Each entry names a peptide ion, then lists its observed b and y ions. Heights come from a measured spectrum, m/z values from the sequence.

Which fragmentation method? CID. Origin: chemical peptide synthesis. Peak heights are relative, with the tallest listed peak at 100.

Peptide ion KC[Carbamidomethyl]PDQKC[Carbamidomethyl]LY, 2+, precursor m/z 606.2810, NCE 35
• 923.429|100 y7
• 515.744|74 b8(2+)
• 542.234|49 y8(2+)
• 501.213|47 b4
• 1083.460|31 y8
• 711.349|30 y5
• 757.366|29 b6
• 289.133|28 b2
• 583.291|15 y4
• 629.271|15 b5
• 455.196|10 y3
• 459.202|10 b7(2+)
• 917.397|7 b7
• 295.165|6 y2
• 462.218|6 y7(2+)
• 826.376|5 y6
• 413.692|2 y6(2+)
• 182.081|2 y1
• 386.186|2 b3
• 1030.481|2 b8
• 356.178|1 y5(2+)
• 379.187|1 b6(2+)
• 292.149|1 y4(2+)
• 315.139|1 b5(2+)
• 251.110|1 b4(2+)

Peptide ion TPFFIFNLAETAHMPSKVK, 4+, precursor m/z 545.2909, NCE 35
• 599.816|100 y11(2+)
• 564.298|86 y10(2+)
• 867.440|47 b7
• 656.358|41 y12(2+)
• 606.329|26 b5
• 499.776|25 y9(2+)
• 713.380|24 y13(2+)
• 400.213|21 y11(3+)
• 524.945|16 y14(3+)
• 437.908|16 y12(3+)
• 475.922|14 y13(3+)
• 980.524|13 b8
• 449.252|11 y8(2+)
• 753.397|10 b6
• 689.401|6 y6
• 558.361|5 y5
• 493.245|5 b4
• 660.685|5 y17(3+)
• 199.108|4 b2
• 333.520|3 y9(3+)
• 745.377|3 b13(2+)
• 376.534|3 y10(3+)
• 461.308|2 y4
• 644.994|2 b17(3+)
• 562.640|2 y15(3+)
• 611.662|2 y16(3+)
• 1051.561|1 b9
• 299.837|1 y8(3+)
• 279.684|1 y5(2+)
• 346.176|1 b3
• 345.204|1 y6(2+)
• 374.276|1 y3
• 246.181|1 y2
• 810.898|1 b14(2+)
• 843.456|1 y15(2+)
• 826.460|1 y7
• 786.914|1 y14(2+)
• 276.158|1 y7(3+)
• 230.472|1 y6(3+)
• 1180.604|1 b10
• 231.158|1 y4(2+)
• 859.424|1 b15(2+)
• 902.940|1 b16(2+)
• 990.524|1 y17(2+)
• 1016.522|1 b18(2+)
• 897.497|1 y8
• 998.545|1 y9
• 154.441|1 y4(3+)
• 1127.588|1 y10
• 1352.688|1 b12

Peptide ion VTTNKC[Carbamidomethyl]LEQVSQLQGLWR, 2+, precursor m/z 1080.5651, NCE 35
• 987.537|100 y8
• 1616.821|67 y13
• 1214.664|56 y10
• 1343.707|44 y11
• 1456.791|41 y12
• 772.446|31 y6
• 1173.593|31 b10
• 1086.605|30 y9
• 659.362|28 y5
• 980.507|24 y16(2+)
• 531.304|23 y4
• 900.470|21 b16(2+)
• 900.505|21 y7
• 946.466|21 b8
• 929.983|20 y15(2+)
• 1629.827|20 b14
• 872.962|17 y14(2+)
• 1501.768|14 b13
• 1388.684|12 b12
• 704.340|11 b6
• 1986.011|11 b17
• 817.424|10 b7
• 1031.031|10 y17(2+)
• 1799.932|10 b16
• 361.198|7 y2
• 1260.625|7 b11
• 544.309|6 b5
• 1744.916|4 y14
• 474.282|4 y3
• 993.509|3 b17(2+)
• 1686.848|3 b15
• 416.214|2 b4
• 1858.959|2 y15
• 587.300|2 b10(2+)
• 672.357|1 y11(2+)
• 751.388|1 b13(2+)
• 1960.007|1 y16
• 815.417|1 b14(2+)
• 843.928|1 b15(2+)

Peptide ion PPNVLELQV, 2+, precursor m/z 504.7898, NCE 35
• 891.493|100 b8
• 650.351|88 b6
• 763.435|59 b7
• 359.229|32 y3
• 521.308|30 b5
• 488.271|25 y4
• 408.224|16 b4
• 246.145|13 y2
• 700.424|10 y6
• 601.356|4 y5
• 309.156|1 b3
• 195.113|1 b2
• 911.520|1 y8
• 814.467|1 y7

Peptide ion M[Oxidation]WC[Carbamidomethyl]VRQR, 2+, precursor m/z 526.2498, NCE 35
• 494.153|100 b3
• 877.381|1 b6
• 303.178|1 y2
• 334.122|1 b2
• 175.119|1 y1
• 749.322|1 b5
• 452.732|1 y6(2+)
• 439.194|1 b6(2+)
• 459.279|1 y3
• 359.693|1 y5(2+)
• 718.378|1 y5
• 558.347|1 y4
• 593.221|1 b4
• 904.457|1 y6
• 279.677|1 y4(2+)
• 375.165|1 b5(2+)

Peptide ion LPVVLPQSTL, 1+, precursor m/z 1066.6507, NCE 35
• 545.293|100 y5
• 658.377|21 y6
• 522.365|19 b5
• 935.556|14 b9
• 409.281|14 b4
• 747.476|7 b7
• 834.508|7 b8
• 757.445|5 y7
• 953.567|2 y9
• 619.418|1 b6
• 448.240|1 y4
• 310.213|1 b3
• 856.514|1 y8
• 320.182|1 y3

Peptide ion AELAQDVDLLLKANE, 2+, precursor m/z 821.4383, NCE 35
• 1181.641|100 b11
• 461.235|99 y4
• 747.912|77 b14(2+)
• 1068.557|63 b10
• 574.320|61 y5
• 687.404|47 y6
• 915.515|45 y8
• 1380.773|45 b13
• 955.473|32 b9
• 1309.736|28 b12
• 1129.610|28 y10
• 800.488|21 y7
• 1014.583|18 y9
• 727.362|18 b7
• 1257.668|16 y11
• 690.890|15 b13(2+)
• 721.398|14 y13(2+)
• 314.171|12 b3
• 628.294|12 b6
• 842.389|12 b8
• 333.140|11 y3
• 1328.706|11 y12
• 385.208|9 b4
• 262.103|9 y2
• 513.267|8 b5
• 655.372|7 b12(2+)
• 629.338|4 y11(2+)
• 664.856|4 y12(2+)
• 1441.790|2 y13
• 785.920|2 y14(2+)
• 458.261|1 y8(2+)
• 1494.816|1 b14
• 565.309|1 y10(2+)

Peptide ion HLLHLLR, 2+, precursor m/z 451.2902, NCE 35
• 651.430|100 y5
• 251.150|52 b2
• 538.346|26 y4
• 764.514|17 y6
• 382.761|11 y6(2+)
• 364.234|8 b3
• 727.461|6 b6
• 401.287|6 y3
• 175.119|5 y1
• 269.677|4 y4(2+)
• 614.377|3 b5
• 288.203|3 y2
• 501.293|2 b4
• 307.692|2 b5(2+)
• 326.219|1 y5(2+)